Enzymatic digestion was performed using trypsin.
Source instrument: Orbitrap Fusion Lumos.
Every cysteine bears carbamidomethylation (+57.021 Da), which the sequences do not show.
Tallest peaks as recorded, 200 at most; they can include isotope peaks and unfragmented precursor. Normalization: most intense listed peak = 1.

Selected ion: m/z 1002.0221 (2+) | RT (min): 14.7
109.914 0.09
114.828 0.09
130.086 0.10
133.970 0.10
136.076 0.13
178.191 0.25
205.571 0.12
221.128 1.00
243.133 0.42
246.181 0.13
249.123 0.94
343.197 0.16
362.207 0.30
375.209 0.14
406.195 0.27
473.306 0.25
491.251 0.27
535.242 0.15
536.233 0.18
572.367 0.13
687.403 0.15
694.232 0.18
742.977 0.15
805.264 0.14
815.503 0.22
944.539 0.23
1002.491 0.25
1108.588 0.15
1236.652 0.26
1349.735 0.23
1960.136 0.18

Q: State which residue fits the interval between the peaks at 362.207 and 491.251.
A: Between the peaks lies a gap of 129.044, matching glutamate (E), for which the residue mass is 129.043.

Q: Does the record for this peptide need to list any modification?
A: No, there is none to report.

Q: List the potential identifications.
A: TFLEYLEYEKDVVNIK
Est. probability: 99%

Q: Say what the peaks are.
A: 130.086 y1-NH3, 136.076 imm(Y), 221.128 a2, 243.133 internal LE, 249.123 b2, 343.197 internal KDV, 362.207 b3, 406.195 internal LEY, 473.306 y4, 491.251 b4, 535.242 internal EYLE, 536.233 internal YEKD, 572.367 y5, 687.403 y6, 815.503 y7, 944.539 y8, 1236.652 y10, 1349.735 y11

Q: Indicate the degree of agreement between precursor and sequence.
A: The expected m/z is 1002.0222, making the error -0.1 ppm.

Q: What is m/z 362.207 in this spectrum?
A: You are looking at b3 at m/z 362.207, which corresponds to the first 3 residues (TFL), charge 1+.

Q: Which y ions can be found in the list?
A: y4, y5, y6, y7, y8, y10 and y11.